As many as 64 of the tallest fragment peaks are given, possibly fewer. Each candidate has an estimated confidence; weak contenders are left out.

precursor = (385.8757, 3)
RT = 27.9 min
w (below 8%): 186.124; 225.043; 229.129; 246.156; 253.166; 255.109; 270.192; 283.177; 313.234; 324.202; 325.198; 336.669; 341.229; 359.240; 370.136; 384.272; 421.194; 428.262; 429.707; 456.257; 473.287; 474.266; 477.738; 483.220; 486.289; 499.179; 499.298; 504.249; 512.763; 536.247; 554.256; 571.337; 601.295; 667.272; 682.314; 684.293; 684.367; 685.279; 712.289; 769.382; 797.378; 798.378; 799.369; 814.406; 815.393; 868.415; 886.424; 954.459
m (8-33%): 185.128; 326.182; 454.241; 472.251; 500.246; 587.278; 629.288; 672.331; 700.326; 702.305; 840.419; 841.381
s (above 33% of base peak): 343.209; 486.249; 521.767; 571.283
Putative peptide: IALRDDEPAR [99%]
Theoretical neutral mass: 1154.6044 Da; Error: +0.8 ppm; Explained intensity: 64%; Bond coverage: 8 of 9; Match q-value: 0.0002; Residues whose order the peaks leave open: A9-R10
Identified fragments:
y9^2+ 521.767
y3 343.209
y8^2+ 486.249
y4 472.251
y6 702.305
y3-NH3 326.182
y7-NH3 841.381
internal LRDD 500.246
b2 185.128
y5 587.278
y4-H2O 454.241
internal ALRD 456.257
y2 246.156
y7^2+ 429.707
y2-NH3 229.129
b6 684.367
y9-H2O^2+ 512.763
internal ALR 341.229
y7-NH3^2+ 421.194
y6-H2O 684.293
y8-NH3^2+ 477.738
y6-NH3 685.279
y3-H2O 325.198
y8-NH3 954.459
internal LR 270.192

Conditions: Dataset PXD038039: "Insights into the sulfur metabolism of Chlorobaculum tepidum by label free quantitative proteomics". The sample was obtained from Chlorobaculum tepidum TLS. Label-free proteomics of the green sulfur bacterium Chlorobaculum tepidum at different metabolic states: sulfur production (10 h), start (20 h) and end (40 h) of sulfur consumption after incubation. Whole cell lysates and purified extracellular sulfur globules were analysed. Recorded for this sample: material: extracellular sulfur globules; time: 20 hours post incubation. Digested with trypsin. Note that fragmentation was by HCD.